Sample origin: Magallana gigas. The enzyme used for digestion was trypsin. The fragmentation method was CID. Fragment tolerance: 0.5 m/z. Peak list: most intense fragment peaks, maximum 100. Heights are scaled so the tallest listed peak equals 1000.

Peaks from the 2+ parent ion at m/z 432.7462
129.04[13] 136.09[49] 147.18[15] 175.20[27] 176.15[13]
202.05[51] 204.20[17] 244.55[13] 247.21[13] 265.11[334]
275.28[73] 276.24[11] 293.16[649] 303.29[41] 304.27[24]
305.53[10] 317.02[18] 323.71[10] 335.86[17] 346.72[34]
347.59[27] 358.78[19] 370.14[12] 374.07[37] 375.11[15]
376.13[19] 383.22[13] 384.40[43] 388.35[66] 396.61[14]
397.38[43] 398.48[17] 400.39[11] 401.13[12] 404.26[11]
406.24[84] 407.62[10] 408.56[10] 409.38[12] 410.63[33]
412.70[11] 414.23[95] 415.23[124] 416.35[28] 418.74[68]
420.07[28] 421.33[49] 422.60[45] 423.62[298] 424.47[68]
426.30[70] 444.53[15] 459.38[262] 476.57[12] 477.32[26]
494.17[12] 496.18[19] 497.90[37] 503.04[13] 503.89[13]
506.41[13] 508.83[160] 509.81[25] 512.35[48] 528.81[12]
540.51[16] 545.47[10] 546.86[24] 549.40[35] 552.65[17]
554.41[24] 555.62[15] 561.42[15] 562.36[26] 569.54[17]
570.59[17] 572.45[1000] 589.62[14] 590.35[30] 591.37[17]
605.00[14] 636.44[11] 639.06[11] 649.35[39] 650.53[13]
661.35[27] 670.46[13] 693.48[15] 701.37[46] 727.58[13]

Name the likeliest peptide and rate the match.
* YEIAIAGK (almost certain, 99%)

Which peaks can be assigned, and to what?
y6 572.45
b2 293.16
a2 265.11
p-H2O++ 423.62
y5 459.38
b3 406.24
y3 275.28
b5 590.35
b6 661.35
b4 477.32
a5 562.36
y6-H2O 554.41

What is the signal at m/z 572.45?
Assignment for m/z 572.45: y6, i.e. the last 6 residues (IAIAGK), charge 1+.

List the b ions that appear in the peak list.
b2, b3, b4, b5 and b6.